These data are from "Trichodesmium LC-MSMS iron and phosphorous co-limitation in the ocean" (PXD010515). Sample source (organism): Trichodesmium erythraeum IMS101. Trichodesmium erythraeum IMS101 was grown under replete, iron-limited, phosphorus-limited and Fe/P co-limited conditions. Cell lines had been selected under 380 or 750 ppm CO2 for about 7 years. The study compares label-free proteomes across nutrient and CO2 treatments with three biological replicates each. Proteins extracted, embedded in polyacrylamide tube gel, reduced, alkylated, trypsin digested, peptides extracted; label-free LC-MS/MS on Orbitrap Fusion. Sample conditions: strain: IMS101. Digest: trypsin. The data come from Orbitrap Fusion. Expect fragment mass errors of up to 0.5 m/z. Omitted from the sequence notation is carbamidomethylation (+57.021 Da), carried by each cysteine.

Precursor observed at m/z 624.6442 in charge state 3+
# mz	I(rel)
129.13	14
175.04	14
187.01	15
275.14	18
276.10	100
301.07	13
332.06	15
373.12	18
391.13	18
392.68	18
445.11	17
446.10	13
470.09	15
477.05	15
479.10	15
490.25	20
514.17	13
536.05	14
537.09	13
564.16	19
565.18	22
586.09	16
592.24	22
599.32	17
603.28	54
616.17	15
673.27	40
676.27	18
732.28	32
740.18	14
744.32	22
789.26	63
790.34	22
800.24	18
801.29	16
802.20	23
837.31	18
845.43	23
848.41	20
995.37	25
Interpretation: FPAYIFESQGEIVDTR (near certain)
Modified residues: none
Molecular formula: C86H126N20O27
Theoretical neutral mass: 1870.9101 Da
Mass error: +0.3 ppm
Explained intensity: 42%
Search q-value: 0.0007
Protein: NAD(P)H-quinone oxidoreductase subunit O (ndhO, Q117D1)
Assigned peaks: 175.04 (y1) | 276.10 (y2) | 391.13 (y3) | 490.25 (y4) | 603.28 (y5) | 732.28 (y6) | 789.26 (y7) | 479.10 (b4) | 592.24 (b5) | 373.12 (y3-H2O) | 790.34 (y7 13C)